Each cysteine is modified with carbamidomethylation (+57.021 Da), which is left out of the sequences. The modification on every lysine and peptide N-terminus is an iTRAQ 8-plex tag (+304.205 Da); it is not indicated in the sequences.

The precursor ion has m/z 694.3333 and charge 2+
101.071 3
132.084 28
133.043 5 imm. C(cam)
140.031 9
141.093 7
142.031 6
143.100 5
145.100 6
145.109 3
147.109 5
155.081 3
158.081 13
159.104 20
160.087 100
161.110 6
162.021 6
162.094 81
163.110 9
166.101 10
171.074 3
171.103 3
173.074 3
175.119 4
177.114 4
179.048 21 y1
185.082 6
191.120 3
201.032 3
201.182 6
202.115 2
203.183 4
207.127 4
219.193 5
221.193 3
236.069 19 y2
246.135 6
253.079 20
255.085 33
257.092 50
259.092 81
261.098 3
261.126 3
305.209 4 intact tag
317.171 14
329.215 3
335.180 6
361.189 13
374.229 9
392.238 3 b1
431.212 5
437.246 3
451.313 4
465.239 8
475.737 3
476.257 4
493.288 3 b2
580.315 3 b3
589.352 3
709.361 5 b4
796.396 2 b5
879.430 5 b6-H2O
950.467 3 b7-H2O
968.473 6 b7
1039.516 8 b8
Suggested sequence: STSESTAALGC - 90%
Monoisotopic mass: 1386.6604 Da | Mass error: -6.0 ppm | Backbone bonds with an ion: 9 of 10 | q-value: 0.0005

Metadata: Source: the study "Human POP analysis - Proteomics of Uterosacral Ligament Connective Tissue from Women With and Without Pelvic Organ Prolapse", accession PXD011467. The sample material stems from Homo sapiens. Enzymatic digestion was performed using trypsin. The experiment used Q Exactive as its mass spectrometer.